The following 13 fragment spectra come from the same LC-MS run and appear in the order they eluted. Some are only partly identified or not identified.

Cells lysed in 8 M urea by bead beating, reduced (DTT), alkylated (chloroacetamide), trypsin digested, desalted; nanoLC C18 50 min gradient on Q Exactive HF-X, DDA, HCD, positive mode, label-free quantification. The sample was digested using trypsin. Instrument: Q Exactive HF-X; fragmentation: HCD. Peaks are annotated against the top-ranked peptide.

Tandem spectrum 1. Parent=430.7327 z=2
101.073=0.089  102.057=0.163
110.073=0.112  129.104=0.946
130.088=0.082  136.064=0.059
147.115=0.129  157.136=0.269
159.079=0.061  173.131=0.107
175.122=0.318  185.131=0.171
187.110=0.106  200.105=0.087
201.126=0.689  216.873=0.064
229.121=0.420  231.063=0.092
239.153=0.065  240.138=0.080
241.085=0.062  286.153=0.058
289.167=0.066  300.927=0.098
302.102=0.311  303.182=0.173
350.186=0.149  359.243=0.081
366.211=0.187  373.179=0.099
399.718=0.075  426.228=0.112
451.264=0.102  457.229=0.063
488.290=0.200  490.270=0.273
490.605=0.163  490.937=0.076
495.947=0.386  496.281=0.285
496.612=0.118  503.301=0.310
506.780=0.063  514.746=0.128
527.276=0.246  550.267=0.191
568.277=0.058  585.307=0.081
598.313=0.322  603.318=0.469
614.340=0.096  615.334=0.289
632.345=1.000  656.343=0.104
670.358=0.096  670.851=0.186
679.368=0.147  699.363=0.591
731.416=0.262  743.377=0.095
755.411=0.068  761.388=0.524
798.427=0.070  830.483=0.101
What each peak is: [(101.073, "immonium Q"), (102.057, "immonium E"), (175.122, "y1"), (201.126, "a2"), (229.121, "b2"), (286.153, "y2-NH3"), (303.182, "y2"), (503.301, "y4"), (614.340, "y5-H2O"), (632.345, "y5"), (743.377, "y6-H2O"), (761.388, "y6")]
Proposed peptide: VEESIQR
How sure: 90%
Competing matches: n/a
Monoisotopic mass: 859.4399 Da
Precursor mass error: +12.7 ppm
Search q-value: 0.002

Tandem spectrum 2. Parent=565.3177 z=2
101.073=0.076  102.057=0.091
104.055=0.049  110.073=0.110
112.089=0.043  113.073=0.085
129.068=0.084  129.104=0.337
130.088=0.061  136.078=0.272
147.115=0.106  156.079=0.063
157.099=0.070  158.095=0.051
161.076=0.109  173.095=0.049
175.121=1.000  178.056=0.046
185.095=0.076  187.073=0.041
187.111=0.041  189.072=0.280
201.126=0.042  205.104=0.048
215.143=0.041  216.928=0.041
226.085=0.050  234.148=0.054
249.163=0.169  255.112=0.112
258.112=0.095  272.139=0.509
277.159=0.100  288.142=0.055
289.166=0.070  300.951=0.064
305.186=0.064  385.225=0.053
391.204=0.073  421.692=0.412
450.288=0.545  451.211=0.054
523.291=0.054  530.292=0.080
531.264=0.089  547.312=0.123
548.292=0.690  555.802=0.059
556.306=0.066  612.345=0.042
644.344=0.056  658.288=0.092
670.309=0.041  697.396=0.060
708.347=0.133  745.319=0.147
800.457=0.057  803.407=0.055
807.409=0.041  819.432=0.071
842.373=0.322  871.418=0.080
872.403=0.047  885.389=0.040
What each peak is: no ion series assigned
Proposed peptide: no confident match

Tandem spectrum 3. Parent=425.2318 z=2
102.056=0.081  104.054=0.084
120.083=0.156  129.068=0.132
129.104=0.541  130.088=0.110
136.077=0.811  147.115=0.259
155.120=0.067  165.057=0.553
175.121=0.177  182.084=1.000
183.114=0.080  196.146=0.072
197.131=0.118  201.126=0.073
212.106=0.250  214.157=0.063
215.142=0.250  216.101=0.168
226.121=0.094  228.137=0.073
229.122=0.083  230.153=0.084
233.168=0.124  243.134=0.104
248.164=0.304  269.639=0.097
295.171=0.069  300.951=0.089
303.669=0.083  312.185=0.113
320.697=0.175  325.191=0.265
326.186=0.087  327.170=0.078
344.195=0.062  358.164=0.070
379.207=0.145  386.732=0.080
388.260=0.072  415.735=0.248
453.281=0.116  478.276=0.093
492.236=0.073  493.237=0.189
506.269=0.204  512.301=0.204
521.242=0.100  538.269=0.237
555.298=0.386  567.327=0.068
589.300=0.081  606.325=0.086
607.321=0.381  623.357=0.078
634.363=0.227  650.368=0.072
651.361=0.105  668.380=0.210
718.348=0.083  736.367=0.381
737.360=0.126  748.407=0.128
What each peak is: [(102.056, "immonium E"), (104.054, "immonium M"), (129.104, "y1-H2O"), (130.088, "y1-NH3"), (147.115, "y1"), (215.142, "a2"), (230.153, "y2-H2O"), (243.134, "b2"), (248.164, "y2"), (358.164, "internal EEV"), (379.207, "y3"), (478.276, "y4"), (607.321, "y5"), (718.348, "y6-H2O"), (736.367, "y6")]
Proposed peptide: IEEVMTK
How sure: 90%
Competing matches: n/a
Monoisotopic mass: 848.4314 Da
Precursor mass error: +20.8 ppm
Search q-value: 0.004

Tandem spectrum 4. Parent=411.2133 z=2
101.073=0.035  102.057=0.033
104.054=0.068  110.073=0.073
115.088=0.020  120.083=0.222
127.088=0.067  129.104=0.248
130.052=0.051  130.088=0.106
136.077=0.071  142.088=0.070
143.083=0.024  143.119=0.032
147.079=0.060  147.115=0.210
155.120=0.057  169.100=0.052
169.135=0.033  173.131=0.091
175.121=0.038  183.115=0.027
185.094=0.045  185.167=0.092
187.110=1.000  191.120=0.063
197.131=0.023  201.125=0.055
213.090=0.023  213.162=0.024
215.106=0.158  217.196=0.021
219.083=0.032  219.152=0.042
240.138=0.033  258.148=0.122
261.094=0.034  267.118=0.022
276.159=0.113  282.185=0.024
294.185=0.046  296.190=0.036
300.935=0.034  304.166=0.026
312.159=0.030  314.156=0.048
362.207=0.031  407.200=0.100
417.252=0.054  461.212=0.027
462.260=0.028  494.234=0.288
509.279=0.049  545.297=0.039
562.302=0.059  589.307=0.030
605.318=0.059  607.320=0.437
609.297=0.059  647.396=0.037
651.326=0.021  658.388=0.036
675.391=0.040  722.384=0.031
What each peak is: [(102.057, "immonium E"), (104.054, "immonium M"), (129.104, "y1-H2O"), (130.088, "y1-NH3"), (147.115, "y1"), (173.131, "internal LS-CO"), (183.115, "internal LS-H2O"), (185.167, "internal VL-CO"), (187.110, "a2"), (201.125, "internal LS"), (213.162, "internal VL"), (215.106, "b2"), (219.083, "internal SM"), (258.148, "y2-H2O"), (261.094, "internal ME"), (276.159, "y2"), (304.166, "y5++"), (407.200, "y3"), (461.212, "internal LSME"), (494.234, "y4"), (589.307, "y5-H2O"), (607.320, "y5")]
Proposed peptide: DVLSMEK
How sure: 55%
Competing matches: DVISMEK, probability 25%

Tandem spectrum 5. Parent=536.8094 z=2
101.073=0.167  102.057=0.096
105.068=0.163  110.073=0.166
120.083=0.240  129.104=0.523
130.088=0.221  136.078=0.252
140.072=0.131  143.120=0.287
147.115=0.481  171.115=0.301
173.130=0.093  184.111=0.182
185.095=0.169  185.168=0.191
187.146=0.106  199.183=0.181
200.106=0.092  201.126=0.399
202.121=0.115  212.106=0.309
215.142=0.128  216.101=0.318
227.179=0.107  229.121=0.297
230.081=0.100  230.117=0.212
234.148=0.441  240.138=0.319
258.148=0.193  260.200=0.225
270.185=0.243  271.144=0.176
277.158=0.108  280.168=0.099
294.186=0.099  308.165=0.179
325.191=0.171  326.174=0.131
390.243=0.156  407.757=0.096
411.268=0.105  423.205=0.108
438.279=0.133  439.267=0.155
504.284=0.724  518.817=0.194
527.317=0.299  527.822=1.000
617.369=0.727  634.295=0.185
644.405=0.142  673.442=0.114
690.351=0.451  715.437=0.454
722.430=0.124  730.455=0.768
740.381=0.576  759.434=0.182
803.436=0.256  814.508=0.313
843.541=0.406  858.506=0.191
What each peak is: [(101.073, "immonium Q"), (129.104, "y1-H2O"), (130.088, "y1-NH3"), (143.120, "a2"), (147.115, "y1"), (171.115, "b2"), (270.185, "b3"), (308.165, "y6-H2O++"), (690.351, "y7"), (803.436, "y8")]
Proposed peptide: GLVIGDVQSGK
How sure: 55%
Competing matches: n/a

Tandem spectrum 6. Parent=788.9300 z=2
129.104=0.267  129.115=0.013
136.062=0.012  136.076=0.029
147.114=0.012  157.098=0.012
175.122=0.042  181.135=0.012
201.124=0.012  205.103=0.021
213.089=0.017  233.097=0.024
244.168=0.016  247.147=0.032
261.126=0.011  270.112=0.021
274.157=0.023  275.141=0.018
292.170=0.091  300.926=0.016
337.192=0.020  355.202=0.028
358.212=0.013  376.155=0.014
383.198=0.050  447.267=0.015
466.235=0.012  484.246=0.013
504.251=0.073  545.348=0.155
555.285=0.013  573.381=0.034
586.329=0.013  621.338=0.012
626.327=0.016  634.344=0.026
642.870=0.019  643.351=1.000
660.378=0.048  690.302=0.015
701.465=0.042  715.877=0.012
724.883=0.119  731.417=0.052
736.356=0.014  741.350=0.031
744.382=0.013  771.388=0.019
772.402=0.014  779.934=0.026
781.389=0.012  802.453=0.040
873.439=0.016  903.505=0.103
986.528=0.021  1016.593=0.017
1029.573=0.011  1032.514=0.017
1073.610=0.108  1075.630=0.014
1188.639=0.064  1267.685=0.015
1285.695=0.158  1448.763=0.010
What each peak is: [(129.104, "y1-H2O"), (147.114, "y1"), (504.251, "b4"), (621.338, "b12-H2O++"), (715.877, "b14++"), (1073.610, "b10"), (1188.639, "b11")]
Proposed peptide: FQIDSAGKLLDANGK
How sure: 30%
Competing matches: n/a

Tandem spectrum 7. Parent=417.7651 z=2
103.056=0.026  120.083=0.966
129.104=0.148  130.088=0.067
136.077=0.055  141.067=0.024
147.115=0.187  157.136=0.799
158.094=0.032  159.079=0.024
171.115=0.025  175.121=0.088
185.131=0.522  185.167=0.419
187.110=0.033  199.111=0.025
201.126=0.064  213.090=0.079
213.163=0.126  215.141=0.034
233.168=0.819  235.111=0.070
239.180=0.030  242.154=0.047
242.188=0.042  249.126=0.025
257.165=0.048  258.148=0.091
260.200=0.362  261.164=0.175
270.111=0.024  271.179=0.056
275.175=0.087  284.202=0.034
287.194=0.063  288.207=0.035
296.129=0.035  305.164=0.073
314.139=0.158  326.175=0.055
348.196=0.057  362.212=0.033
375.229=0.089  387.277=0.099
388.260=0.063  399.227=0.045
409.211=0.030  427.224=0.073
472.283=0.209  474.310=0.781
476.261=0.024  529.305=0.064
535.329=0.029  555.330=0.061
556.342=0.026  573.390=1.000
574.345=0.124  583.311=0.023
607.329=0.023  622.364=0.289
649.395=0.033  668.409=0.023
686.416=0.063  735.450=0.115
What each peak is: [(120.083, "immonium F"), (129.104, "y1-H2O"), (130.088, "y1-NH3"), (147.115, "y1"), (185.167, "a2"), (213.163, "b2"), (257.165, "y2-H2O"), (258.148, "y2-NH3"), (275.175, "y2"), (348.196, "internal LSF"), (388.260, "y3"), (535.329, "y4"), (622.364, "y5"), (735.450, "y6")]
Proposed peptide: VLSFIQK
How sure: 98%
Competing matches: n/a
Monoisotopic mass: 833.5011 Da
Precursor mass error: +17.4 ppm
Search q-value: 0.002
Probable co-eluting peptide: FITPDLK, 2+, precursor 417.25. Ions: y2 260.200, b2 261.164, b3 362.212, y3 375.229, y4 472.283, y6 686.416

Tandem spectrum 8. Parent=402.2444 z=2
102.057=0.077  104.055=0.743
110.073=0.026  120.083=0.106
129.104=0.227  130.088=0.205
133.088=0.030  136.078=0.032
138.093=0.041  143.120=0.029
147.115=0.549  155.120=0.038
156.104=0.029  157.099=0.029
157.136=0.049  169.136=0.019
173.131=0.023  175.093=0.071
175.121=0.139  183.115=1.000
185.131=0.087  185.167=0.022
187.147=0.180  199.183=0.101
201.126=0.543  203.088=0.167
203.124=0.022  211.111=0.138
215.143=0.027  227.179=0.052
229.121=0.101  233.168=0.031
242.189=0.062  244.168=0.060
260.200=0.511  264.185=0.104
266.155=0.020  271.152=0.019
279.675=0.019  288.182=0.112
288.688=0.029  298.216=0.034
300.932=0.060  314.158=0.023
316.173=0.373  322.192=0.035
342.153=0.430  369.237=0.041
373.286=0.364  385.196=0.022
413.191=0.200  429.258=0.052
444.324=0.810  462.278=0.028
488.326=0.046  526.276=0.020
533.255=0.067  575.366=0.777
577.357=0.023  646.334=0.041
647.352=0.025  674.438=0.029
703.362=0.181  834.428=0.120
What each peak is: [(102.057, "a1"), (104.055, "immonium M"), (129.104, "y1-H2O"), (130.088, "y1-NH3"), (147.115, "y1"), (157.136, "internal AL-CO"), (175.093, "internal MA-CO"), (185.131, "internal AL"), (199.183, "internal LI-CO"), (201.126, "a2"), (203.088, "internal MA"), (211.111, "b2-H2O"), (227.179, "internal LI"), (229.121, "b2"), (242.189, "y2-H2O"), (260.200, "y2"), (279.675, "y5-NH3++"), (298.216, "internal ALI"), (316.173, "internal MAL"), (342.153, "b3-H2O"), (373.286, "y3"), (413.191, "b4-H2O"), (429.258, "internal MALI"), (444.324, "y4"), (526.276, "b5-H2O"), (575.366, "y5"), (674.438, "y6")]
Proposed peptide: EVMALIK
How sure: 98%
Competing matches: n/a
Monoisotopic mass: 802.4623 Da
Precursor mass error: +14.9 ppm
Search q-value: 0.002

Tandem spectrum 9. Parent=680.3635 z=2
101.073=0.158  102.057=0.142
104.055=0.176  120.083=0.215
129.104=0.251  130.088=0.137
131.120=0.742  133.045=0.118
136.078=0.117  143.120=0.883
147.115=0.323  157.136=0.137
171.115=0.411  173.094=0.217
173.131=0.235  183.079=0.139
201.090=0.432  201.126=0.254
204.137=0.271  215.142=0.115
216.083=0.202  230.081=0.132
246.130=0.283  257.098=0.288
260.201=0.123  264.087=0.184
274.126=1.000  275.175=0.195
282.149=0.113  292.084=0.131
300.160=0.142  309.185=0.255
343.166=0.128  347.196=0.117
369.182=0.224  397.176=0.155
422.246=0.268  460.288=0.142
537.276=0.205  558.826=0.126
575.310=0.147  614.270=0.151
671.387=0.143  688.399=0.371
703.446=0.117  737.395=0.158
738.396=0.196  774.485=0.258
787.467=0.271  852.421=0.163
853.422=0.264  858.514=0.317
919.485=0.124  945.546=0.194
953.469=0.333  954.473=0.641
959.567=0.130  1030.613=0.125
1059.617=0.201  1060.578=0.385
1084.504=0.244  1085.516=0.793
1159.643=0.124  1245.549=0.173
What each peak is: [(102.057, "a1"), (129.104, "y1-H2O"), (130.088, "y1-NH3"), (147.115, "y1"), (173.094, "a2"), (183.079, "b2-H2O"), (201.090, "b2"), (282.149, "b3-H2O"), (300.160, "b3"), (347.196, "y3"), (397.176, "b4-H2O"), (460.288, "y4"), (575.310, "y5"), (688.399, "y6"), (787.467, "y7"), (858.514, "y8"), (945.546, "y9"), (1060.578, "y10"), (1159.643, "y11")]
Proposed peptide: EAVDSAVIDIAEK
How sure: 99%
Competing matches: n/a
Monoisotopic mass: 1358.6929 Da
Precursor mass error: +14.3 ppm
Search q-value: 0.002

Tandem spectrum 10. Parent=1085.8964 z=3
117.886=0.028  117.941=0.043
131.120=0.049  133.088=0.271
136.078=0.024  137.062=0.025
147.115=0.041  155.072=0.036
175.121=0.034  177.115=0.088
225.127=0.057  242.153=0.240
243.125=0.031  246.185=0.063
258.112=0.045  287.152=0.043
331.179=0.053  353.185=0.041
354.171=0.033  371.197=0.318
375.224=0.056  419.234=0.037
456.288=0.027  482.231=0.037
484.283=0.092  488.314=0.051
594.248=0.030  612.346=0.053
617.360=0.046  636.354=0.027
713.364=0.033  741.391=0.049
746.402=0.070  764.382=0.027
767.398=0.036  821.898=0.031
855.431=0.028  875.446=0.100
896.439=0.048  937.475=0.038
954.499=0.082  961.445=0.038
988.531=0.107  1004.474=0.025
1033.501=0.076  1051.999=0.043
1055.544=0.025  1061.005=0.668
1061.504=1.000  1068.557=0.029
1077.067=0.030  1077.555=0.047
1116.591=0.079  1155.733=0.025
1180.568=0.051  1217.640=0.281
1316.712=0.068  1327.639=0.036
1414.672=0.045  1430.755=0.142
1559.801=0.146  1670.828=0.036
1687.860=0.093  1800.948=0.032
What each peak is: no ion series assigned
Proposed peptide: not identified

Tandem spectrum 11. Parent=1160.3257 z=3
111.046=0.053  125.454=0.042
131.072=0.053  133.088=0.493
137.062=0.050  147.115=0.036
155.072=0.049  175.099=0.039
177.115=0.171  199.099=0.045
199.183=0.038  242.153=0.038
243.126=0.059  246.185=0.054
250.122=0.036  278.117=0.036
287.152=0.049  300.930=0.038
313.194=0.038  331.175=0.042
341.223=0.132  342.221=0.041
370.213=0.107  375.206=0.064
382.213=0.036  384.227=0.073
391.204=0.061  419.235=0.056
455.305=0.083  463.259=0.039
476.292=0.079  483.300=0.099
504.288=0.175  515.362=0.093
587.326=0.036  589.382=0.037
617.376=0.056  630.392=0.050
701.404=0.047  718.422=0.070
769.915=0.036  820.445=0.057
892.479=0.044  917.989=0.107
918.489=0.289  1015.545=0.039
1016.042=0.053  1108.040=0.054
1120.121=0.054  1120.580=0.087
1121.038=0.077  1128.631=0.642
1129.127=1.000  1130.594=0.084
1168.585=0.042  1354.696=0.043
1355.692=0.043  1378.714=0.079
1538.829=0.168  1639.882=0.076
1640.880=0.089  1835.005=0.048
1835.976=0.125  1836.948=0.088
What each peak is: no ion series assigned
Proposed peptide: unidentified

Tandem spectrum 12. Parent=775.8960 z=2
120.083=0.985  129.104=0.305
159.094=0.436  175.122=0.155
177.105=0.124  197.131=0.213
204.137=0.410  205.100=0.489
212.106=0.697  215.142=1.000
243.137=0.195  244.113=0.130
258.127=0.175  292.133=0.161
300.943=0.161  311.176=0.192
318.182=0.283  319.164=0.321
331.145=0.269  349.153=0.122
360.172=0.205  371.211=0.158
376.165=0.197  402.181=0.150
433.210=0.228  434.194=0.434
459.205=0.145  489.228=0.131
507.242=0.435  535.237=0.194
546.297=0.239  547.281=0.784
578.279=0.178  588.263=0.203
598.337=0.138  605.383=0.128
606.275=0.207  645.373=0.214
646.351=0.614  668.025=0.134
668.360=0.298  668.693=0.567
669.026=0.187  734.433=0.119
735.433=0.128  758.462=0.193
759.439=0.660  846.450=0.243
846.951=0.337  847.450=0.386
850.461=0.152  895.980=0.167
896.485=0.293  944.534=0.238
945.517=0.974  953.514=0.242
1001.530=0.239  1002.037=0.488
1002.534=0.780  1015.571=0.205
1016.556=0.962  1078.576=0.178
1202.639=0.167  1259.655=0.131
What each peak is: no ion series assigned
Proposed peptide: no reliable match

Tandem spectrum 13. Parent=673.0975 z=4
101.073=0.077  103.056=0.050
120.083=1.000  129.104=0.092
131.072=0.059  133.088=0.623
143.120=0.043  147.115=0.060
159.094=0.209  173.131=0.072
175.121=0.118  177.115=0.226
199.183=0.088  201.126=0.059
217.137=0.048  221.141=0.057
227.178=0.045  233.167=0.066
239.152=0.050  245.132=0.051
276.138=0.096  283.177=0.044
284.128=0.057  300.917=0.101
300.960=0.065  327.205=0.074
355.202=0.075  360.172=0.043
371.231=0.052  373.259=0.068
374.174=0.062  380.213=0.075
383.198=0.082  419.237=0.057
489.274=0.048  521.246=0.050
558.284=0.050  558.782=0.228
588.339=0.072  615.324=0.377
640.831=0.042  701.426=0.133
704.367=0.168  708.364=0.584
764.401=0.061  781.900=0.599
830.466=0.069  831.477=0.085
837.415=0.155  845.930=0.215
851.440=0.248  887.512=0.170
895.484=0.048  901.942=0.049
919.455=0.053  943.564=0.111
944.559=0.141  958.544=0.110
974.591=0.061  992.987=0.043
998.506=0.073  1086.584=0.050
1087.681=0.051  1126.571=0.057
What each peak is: no ion series assigned
Proposed peptide: no reliable match